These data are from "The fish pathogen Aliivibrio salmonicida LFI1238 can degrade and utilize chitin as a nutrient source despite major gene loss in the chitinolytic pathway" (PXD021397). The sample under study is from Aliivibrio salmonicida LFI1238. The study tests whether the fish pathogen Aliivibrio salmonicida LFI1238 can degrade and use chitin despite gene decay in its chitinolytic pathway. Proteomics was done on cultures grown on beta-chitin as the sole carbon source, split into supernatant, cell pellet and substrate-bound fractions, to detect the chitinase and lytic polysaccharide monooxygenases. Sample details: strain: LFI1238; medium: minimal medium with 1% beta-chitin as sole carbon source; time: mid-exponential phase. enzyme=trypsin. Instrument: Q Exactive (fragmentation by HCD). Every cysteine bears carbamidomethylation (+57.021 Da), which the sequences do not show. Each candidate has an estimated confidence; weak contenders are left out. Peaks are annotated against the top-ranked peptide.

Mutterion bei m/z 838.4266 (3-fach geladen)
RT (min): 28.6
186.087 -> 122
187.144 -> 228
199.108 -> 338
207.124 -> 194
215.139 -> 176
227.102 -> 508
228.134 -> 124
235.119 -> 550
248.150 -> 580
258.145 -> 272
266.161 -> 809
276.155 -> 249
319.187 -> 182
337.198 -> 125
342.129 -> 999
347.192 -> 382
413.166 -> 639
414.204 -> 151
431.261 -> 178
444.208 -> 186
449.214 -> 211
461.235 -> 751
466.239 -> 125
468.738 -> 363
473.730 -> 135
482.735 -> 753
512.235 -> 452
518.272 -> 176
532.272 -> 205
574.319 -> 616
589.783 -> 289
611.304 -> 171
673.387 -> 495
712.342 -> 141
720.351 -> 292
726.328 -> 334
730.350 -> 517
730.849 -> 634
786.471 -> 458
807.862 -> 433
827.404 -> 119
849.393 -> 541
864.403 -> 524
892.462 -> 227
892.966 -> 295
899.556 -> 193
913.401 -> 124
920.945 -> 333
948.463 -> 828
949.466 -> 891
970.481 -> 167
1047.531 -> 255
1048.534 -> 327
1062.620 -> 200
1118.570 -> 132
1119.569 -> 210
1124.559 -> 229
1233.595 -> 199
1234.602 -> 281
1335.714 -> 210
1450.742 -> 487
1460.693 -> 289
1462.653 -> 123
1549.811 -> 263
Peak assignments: internal NA 186.087, internal TP 199.108, internal PH-CO 207.124, internal IN 228.134, internal PH 235.119, b2-H2O 248.150, y2-H2O 258.145, b2 266.161, y2 276.155, b3-H2O 319.187, b3 337.198, y3 347.192, b7^2+ 414.204, y4-NH3 444.208, b4-NH3 449.214, y4 461.235, b4 466.239, b8-H2O^2+ 473.730, b8^2+ 482.735, b9^2+ 532.272, y5 574.319, b10^2+ 589.783, y6 673.387, b6-H2O 712.342, b13^2+ 726.328, b6 730.350, y7 786.471, b14^2+ 807.862, b7 827.404, b15^2+ 864.403, y16^2+ 892.462, y16^2+ 13C 892.966, y8 899.556, b16^2+ 920.945, b17^2+ 970.481, y9 1062.620, b20^2+ 1119.569, y20^2+ 1124.559, y12 1335.714, y13 1450.742, y14 1549.811
Interpretation: HKAEYTPHVDTGDYIIVINAEK
Conf.: high
Modifications: none
Molecular formula: C113H173N29O36
Precursor error: -0.7 ppm
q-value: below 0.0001
Source protein: Large ribosomal subunit protein uL13 (rplM, B6ELJ5)
Position in protein: 40-61
Organism: Aliivibrio salmonicida
Order not fixed by the main ion series: H1-K2, Y5-T6, T11-D13, E21-K22